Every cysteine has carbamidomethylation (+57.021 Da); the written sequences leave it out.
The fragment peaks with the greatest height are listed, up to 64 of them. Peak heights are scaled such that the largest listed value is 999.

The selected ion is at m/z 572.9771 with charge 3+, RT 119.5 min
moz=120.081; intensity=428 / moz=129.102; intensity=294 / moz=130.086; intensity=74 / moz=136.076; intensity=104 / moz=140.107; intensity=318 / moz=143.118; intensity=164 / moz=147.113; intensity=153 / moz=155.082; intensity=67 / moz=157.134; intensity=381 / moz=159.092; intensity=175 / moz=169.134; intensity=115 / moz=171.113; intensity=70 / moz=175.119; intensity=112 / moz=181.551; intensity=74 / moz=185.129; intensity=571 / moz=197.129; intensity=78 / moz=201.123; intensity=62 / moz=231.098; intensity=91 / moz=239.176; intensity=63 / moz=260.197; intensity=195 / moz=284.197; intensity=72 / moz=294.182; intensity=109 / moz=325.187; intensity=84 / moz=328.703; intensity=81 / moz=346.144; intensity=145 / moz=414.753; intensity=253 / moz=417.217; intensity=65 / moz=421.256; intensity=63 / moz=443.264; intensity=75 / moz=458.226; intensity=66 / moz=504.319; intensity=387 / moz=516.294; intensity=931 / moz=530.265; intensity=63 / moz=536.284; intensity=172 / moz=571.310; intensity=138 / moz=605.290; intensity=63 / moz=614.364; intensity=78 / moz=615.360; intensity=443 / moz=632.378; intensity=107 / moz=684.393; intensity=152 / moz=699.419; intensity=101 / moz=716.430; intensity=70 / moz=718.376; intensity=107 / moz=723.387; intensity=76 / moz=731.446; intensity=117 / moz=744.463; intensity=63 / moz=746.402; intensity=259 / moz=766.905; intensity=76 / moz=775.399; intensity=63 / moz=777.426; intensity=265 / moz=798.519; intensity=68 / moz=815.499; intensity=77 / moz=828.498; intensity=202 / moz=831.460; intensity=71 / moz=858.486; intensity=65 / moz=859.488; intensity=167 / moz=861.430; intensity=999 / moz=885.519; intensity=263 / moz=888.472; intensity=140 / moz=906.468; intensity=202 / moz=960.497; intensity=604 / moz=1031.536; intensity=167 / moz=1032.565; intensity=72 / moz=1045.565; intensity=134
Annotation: {"y1-H2O": 129.102, "y1-NH3": 130.086, "y1": 147.113, "a1": 157.134, "imm. W": 159.092, "y2": 260.197, "b3-H2O": 325.187, "b4": 458.226, "y12²⁺": 723.387, "y6": 744.463, "y13²⁺": 766.905, "y7": 859.488, "y8": 1045.565}
Likeliest peptide: K[+56.0262]SADTLWDIQKDLK 0.65 / [+56.0262]-KSADTLWDIQKDLK 0.10
These differ only in where the modification sits.

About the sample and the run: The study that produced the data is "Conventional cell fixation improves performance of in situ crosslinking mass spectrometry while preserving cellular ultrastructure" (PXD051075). The study covers Escherichia coli and Homo sapiens. Sample conditions: strain: A549; material: cells; treatment: no fixation; dose: 1 mM labeling reagent; time: 30 min labeling; medium: Ham's F-12K with 10% FBS. Peptides were produced with trypsin as the protease. Mass spectrometer Orbitrap Eclipse, fragmentation HCD.